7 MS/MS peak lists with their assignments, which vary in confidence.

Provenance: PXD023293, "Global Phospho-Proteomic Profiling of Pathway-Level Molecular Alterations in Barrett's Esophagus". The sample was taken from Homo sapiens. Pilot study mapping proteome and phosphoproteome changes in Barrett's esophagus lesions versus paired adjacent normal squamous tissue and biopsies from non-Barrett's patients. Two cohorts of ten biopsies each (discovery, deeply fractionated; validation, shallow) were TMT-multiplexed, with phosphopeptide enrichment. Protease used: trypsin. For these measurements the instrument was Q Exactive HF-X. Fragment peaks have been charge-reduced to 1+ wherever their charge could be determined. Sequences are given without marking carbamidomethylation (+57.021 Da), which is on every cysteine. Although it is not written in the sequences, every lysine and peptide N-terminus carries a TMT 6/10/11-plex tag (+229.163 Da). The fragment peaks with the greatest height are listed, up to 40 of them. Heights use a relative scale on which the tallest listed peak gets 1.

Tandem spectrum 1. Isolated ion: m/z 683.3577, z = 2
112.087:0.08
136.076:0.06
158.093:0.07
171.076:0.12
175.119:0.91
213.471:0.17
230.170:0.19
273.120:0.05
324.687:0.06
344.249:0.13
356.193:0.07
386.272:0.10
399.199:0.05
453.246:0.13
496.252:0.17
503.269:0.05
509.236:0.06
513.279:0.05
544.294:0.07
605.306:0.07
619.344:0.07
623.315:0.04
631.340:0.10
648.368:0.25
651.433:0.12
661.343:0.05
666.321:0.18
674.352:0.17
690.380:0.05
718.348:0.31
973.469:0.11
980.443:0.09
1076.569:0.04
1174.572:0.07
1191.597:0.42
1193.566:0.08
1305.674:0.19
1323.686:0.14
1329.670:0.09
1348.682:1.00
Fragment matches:
y1 +R 175.119
y7 718.348
y9 +FD 980.443
b1 +R 386.272
b3 +FD 648.368
b7^2+ 503.269
b8 +A 1076.569
b9 +D 1191.597
y1-NH3 158.093
y2-NH3 273.120
b3-NH3 631.340
b9-NH3 1174.572
precursor-H2O^2+ 674.352
Imm-R-NH3 112.087
cleaved tag 230.170
Peptide call: RFDAQTGADR
Probability: 0.99
Calculated mass: 1364.7000 Da | Source protein: 26S proteasome regulatory subunit 6B (PSMC4, P43686) | Order not shown by the fragments: F2-D3, A4-G7

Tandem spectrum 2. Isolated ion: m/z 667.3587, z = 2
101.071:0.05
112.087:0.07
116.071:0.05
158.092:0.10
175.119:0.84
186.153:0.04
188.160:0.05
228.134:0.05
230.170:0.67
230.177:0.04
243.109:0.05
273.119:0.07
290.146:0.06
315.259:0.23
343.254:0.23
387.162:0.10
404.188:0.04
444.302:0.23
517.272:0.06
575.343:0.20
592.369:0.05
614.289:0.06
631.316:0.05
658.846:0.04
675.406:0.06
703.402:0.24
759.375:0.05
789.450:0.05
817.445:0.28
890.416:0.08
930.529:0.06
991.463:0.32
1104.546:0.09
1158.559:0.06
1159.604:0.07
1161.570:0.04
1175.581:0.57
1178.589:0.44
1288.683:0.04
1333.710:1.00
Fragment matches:
y1 +R 175.119
y2 +D 290.146
y3 +N 404.188
y4 +L 517.272
y5 +N 631.316
y6 +Q 759.375
y7 +M 890.416
y8 +T 991.463
b1 +I 343.254
b2 +T 444.302
b3 +M 575.343
b4 +Q 703.402
b5 +N 817.445
b6 +L 930.529
b8 +ND 1159.604
y1-NH3 158.092
y2-NH3 273.119
y3-NH3 387.162
y5-NH3 614.289
a1 315.259
a4 675.406
a5 789.450
precursor-NH3^2+ 658.846
precursor 1333.710
int(NL) 228.134
int(QN) 243.109
Imm-Q 101.071
Imm-R-NH3 112.087
cleaved tag 230.170
Peptide call: ITMQNLNDR
Probability: 0.50
Close rivals: LTMQNLNDR - 0.45

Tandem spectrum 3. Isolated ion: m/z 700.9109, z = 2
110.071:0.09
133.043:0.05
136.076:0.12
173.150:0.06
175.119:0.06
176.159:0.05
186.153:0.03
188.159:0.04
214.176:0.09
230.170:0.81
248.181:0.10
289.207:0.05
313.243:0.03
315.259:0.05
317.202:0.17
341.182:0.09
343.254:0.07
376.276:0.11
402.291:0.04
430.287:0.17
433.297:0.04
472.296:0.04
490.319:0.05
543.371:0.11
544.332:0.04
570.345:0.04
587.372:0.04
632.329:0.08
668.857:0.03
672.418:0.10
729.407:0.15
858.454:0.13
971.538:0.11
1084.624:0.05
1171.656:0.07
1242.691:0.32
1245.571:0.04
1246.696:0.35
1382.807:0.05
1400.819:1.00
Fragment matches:
y1 +R 175.119
y5 672.418
y8 +NQG 971.538
y9 +I 1084.624
b1 +S 317.202
b2 +I 430.287
b3 +N 544.332
b5 +QG 729.407
a1 289.207
a2 402.291
precursor 1400.819
cleaved tag 230.170
Peptide call: SINQGLDRLR
Probability: 0.98
Calculated mass: 1399.8099 Da | Source protein: Alpha-2-macroglobulin receptor-associated protein (LRPAP1, P30533) | Order not shown by the fragments: Q4-G5, L6-L9

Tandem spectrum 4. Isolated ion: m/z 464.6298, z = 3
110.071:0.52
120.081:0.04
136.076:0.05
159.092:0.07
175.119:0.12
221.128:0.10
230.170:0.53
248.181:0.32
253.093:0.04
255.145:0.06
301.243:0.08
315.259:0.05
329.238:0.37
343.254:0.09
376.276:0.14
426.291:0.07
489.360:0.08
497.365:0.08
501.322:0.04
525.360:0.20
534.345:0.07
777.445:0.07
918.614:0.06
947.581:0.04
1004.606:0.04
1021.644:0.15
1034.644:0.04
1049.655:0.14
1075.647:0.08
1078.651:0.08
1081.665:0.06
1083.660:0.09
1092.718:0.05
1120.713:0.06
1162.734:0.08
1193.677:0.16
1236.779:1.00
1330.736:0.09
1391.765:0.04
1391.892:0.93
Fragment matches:
y1 +R 175.119
b3 +TIG 501.322
b5 +YK 1021.644
b6 +V 1120.713
y2-NH3 255.145
b2-H2O 426.291
b5-NH3 1004.606
a6 1092.718
Imm-Y 136.076
cleaved tag 230.170
Peptide call: TIGYKVPR
Probability: 0.90
Calculated mass: 1390.8702 Da | Order not shown by the fragments: T1-G3, Y4-K5

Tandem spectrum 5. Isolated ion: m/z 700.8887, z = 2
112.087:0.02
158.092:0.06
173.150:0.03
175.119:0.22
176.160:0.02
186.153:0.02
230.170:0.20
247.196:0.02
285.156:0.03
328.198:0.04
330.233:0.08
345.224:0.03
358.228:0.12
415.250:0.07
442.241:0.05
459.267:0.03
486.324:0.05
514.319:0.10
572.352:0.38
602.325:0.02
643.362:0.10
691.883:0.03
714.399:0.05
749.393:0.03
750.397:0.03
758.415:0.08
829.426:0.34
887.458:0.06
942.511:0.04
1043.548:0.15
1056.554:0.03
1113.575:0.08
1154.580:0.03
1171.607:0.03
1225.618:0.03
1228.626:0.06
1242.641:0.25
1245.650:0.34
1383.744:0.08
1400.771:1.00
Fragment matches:
y1 +R 175.119
y3 +GL 345.224
y4 +N 459.267
y5 +I 572.352
y7 +AD 758.415
y8 +E 887.458
y10 +GV 1043.548
b1 +Q 358.228
b2 +G 415.250
b3 +V 514.319
b4 +E 643.362
b5 +A 714.399
b6 +D 829.426
b7 +I 942.511
b8 +N 1056.554
b9 +G 1113.575
y1-NH3 158.092
y3-NH3 328.198
y4-NH3 442.241
a1 330.233
a3 486.324
precursor-H2O^2+ 691.883
precursor 1400.771
int(ING) 285.156
Imm-R-NH3 112.087
cleaved tag 230.170
Peptide call: QGVEADINGLR
Probability: 0.99
Calculated mass: 1399.7622 Da | Order not shown by the fragments: none

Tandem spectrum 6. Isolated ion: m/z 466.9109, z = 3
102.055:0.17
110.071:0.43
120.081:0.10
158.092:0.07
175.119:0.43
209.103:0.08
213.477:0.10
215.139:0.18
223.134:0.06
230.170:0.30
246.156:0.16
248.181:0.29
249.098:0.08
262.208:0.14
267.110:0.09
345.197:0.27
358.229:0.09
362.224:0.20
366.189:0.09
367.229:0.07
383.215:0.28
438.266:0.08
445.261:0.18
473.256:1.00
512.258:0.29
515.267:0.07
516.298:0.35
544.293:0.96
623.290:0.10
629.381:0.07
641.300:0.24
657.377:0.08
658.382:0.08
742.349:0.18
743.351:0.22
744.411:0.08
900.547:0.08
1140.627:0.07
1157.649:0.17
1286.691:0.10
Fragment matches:
y1 +R 175.119
y2 +A 246.156
y3 +H 383.215
y4 +E 512.258
y5 +E 641.300
y6 +T 742.349
b1 +D 345.197
b2 +Q 473.256
b3 +A 544.293
b4 +L 657.377
y1-NH3 158.092
y3-NH3 366.189
y5-H2O 623.290
a2 445.261
a3 516.298
a4 629.381
int(HA) 209.103
int(LT) 215.139
int(EH-H2O) 249.098
int(EH) 267.110
Imm-E 102.055
Imm-H 110.071
cleaved tag 230.170
Peptide call: DQALTEEHAR
Probability: 0.99
Calculated mass: 1397.7102 Da | Source protein: Alpha-actinin-1 (ACTN1, P12814) | Order not shown by the fragments: none

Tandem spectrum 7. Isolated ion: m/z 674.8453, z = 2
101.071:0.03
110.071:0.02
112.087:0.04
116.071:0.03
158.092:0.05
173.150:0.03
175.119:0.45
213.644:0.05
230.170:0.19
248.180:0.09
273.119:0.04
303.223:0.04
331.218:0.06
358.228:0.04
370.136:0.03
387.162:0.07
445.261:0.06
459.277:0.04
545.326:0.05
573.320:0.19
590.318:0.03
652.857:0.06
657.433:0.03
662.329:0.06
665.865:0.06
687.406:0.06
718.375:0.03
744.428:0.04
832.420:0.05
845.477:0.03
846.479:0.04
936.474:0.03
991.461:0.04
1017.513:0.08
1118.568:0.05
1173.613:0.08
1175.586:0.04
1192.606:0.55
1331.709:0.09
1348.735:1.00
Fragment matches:
y1 +R 175.119
y8 991.461
b1 +Q 358.228
b2 +T 459.277
b3 +M 590.318
b4 +Q 718.375
b5 +N 832.420
y1-NH3 158.092
y2-NH3 273.119
y3-NH3 387.162
Imm-Q 101.071
Imm-R-NH3 112.087
cleaved tag 230.170
Peptide call: QTMQNLNDR
Probability: 0.99
Calculated mass: 1347.6768 Da | Source protein: Keratin, type I cytoskeletal 24 (KRT24, Q2M2I5) | Order not shown by the fragments: L6-D8